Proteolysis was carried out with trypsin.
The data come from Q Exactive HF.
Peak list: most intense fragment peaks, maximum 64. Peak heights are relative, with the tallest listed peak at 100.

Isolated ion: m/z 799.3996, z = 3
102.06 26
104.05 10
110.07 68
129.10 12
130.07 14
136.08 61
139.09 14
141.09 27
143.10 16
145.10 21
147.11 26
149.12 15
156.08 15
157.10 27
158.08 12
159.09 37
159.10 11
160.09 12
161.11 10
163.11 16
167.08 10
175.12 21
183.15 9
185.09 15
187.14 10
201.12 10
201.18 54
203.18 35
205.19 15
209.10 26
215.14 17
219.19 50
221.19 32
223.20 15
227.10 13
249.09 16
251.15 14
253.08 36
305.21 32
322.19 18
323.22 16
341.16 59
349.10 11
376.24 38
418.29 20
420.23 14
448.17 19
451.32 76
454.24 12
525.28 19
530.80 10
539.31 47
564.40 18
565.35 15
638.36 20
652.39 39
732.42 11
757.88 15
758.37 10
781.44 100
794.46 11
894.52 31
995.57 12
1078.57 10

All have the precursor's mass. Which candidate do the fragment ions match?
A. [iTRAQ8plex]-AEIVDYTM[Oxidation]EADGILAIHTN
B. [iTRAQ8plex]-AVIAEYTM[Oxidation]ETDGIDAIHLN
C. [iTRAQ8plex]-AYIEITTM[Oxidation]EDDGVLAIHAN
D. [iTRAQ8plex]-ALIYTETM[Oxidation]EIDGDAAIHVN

Answer C: [iTRAQ8plex]-AYIEITTM[Oxidation]EDDGVLAIHAN. Count of matched b and y ions: 1 for A, 1 for B, 11 for C and 2 for D.

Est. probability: 0.99
Peak annotations:
102.06  immonium E
104.05  immonium M
110.07  immonium H
136.08  immonium Y
322.19  internal-AIH
341.16  y3
376.24  b1
454.24  y4
525.28  y5
539.31  b2
638.36  y6
652.39  b3
781.44  b4
794.46  y8
894.52  b5
995.57  b6